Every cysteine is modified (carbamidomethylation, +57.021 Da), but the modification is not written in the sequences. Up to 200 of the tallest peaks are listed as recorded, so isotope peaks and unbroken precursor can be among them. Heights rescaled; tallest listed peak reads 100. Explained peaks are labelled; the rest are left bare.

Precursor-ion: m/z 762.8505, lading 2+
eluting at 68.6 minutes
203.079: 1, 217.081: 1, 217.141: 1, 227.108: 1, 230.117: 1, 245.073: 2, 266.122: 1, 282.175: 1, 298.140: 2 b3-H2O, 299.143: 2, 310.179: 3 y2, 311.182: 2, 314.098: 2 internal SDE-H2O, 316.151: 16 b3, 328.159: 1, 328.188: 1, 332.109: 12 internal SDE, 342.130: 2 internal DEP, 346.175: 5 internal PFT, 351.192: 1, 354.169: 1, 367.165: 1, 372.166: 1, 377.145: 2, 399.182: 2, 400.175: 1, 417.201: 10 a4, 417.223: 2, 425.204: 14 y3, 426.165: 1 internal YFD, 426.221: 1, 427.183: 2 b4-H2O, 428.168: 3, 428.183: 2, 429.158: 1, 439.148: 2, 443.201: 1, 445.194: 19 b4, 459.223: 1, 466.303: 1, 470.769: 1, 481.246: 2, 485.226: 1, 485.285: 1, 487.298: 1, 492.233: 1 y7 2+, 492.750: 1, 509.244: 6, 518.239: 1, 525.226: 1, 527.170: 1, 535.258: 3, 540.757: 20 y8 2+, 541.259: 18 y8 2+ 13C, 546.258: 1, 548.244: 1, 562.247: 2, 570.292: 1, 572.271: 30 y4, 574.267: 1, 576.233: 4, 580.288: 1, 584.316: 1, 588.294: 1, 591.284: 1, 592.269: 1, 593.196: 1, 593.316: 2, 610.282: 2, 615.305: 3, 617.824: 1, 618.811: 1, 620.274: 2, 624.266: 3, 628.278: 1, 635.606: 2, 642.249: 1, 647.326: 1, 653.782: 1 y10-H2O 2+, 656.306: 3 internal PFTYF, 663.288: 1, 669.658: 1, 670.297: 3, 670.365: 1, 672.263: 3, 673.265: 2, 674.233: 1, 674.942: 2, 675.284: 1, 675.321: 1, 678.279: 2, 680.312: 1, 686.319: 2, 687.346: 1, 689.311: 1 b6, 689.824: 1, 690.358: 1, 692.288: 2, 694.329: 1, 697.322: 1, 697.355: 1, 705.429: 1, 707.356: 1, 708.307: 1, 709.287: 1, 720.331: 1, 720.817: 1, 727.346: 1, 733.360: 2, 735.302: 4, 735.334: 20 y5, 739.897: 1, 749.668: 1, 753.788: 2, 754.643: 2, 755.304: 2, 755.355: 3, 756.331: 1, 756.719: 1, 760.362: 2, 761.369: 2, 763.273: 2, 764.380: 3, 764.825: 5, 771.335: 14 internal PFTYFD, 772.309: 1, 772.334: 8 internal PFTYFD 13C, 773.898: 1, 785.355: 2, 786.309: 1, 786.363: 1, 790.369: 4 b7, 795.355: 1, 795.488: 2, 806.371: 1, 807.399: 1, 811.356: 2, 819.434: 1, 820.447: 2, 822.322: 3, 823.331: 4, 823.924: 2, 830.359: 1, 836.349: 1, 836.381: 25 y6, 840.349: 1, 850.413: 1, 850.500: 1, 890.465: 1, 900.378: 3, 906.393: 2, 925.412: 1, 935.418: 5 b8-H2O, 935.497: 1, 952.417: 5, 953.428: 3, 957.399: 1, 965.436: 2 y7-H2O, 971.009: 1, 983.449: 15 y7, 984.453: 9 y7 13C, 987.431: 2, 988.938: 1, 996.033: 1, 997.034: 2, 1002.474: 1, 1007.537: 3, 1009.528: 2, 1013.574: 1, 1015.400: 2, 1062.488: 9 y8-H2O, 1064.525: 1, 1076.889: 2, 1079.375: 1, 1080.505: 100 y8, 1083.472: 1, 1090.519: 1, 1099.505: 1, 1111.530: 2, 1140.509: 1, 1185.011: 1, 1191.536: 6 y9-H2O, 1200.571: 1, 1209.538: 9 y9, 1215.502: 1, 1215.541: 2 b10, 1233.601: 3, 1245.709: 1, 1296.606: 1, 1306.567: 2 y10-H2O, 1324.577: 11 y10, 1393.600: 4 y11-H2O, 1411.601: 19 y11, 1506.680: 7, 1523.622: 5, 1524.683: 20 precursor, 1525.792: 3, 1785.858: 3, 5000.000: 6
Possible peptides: {"ISDEPFTYFDYK": 0.99}
Molecular formula: C73H97N13O23
Calculated mass: 1523.6820 Da
Mass error: +2.9 ppm
Bonds covered: 10 of 11

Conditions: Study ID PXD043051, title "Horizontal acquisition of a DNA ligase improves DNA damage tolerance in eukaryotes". Sample: Adineta vaga. Sample conditions: material: whole animal soluble protein extract. Digestion: trypsin. Instrument | timsTOF Pro.